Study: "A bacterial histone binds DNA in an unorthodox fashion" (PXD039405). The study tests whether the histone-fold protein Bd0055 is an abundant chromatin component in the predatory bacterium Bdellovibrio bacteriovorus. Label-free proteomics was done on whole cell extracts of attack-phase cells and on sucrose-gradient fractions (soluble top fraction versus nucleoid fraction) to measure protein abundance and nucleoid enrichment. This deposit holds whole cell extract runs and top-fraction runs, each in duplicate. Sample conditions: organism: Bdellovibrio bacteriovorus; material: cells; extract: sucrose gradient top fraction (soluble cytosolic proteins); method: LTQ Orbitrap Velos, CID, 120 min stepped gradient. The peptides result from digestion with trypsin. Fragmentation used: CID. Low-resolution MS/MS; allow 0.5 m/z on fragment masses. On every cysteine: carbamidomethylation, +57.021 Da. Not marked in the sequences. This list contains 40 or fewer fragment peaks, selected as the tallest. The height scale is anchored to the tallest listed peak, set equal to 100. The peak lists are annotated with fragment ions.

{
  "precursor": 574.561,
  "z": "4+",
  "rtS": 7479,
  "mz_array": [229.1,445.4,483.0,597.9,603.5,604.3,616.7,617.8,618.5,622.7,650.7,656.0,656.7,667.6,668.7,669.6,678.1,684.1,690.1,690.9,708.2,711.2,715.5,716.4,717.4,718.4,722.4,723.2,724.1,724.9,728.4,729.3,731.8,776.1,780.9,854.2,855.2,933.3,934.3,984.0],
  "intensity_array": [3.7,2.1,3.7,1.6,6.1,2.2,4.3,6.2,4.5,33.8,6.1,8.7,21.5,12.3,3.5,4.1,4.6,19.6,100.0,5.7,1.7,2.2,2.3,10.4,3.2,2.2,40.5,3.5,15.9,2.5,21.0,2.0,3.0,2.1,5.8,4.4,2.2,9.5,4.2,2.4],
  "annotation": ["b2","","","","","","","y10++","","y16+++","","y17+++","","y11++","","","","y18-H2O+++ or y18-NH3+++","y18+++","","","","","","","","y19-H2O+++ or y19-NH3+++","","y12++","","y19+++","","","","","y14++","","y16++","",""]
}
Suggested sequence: LDTTGTFILVDHSIFRAFNK
ID confidence: 99%
Modified residues: none
Calculated mass: 2294.2059 Da
Share of listed intensity explained: 70%
Backbone bonds with an ion: 8 of 19
From protein: Copper-containing nitrite reductase (B9G79_06270, A0A1Z3N6X4)
Species: Bdellovibrio bacteriovorus
Precursor neutral mass: 2294.215 Da